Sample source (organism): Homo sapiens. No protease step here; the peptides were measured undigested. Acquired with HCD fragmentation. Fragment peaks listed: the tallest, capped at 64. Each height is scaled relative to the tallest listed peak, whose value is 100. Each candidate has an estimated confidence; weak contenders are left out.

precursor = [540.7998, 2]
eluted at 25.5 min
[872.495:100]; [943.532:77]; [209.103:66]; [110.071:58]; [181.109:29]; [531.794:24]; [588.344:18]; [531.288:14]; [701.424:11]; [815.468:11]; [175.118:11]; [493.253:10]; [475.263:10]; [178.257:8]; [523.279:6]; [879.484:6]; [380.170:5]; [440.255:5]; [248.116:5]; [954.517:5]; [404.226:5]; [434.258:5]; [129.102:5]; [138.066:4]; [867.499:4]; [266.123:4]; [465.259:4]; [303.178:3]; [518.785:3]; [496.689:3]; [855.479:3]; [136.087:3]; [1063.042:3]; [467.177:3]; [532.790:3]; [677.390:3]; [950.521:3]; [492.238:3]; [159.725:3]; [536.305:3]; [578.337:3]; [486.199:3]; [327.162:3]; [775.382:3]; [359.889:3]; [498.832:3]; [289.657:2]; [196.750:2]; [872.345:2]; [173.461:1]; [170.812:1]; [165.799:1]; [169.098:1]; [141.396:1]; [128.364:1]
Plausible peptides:
- HAGNIIATQR [99%]
Modifications: none
Elemental formula: C45H77N17O14
Calculated monoisotopic mass: 1079.5836 Da
Share of listed intensity explained: 78%
Bond coverage: 9 of 9
From protein: Large ribosomal subunit protein bL27m (MRPL27, Q9P0M9)
Protein positions: 62-71
Protein's organism: Homo sapiens
Order not fixed by the main ion series: none
Assigned peaks: 110.071 is immonium H, 175.118 is y1, 181.109 is a2, 209.103 is b2, 248.116 is b3-H2O, 266.123 is b3, 303.178 is y2, 380.170 is b4, 404.226 is y3, 465.259 is a5, 475.263 is y4, 493.253 is b5, 531.794 is precursor-H2O++, 588.344 is y5, 701.424 is y6, 815.468 is y7, 872.495 is y8, 943.532 is y9